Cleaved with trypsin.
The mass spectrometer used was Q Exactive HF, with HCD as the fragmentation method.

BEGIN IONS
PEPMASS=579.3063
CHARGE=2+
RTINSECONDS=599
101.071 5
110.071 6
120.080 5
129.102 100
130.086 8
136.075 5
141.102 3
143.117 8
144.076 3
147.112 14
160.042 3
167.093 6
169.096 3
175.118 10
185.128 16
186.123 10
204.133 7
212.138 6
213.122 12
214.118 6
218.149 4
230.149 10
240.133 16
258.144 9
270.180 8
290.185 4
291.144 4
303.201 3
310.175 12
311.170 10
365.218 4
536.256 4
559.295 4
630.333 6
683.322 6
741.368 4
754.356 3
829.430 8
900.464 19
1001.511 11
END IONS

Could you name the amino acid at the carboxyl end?
The residue is lysine (K).

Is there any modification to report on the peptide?
Yes (carbamidomethylation on the N-terminus).

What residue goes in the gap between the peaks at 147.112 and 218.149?
The spacing comes out at 71.037. That corresponds to alanine (A), residue mass 71.037.

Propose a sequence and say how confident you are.
  [Carbamidomethyl]-VTAAQAGHFAK | very likely, 90%

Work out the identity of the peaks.
101.071 -> imm. Q; 110.071 -> imm. H; 120.080 -> imm. F; 129.102 -> a1; 130.086 -> y1-NH3; 147.112 -> y1; 218.149 -> y2; 230.149 -> a2; 240.133 -> b2-H2O; 258.144 -> b2; 311.170 -> b3-H2O; 365.218 -> y3; 559.295 -> y5; 630.333 -> y6; 741.368 -> y7-NH3; 829.430 -> y8; 900.464 -> y9; 1001.511 -> y10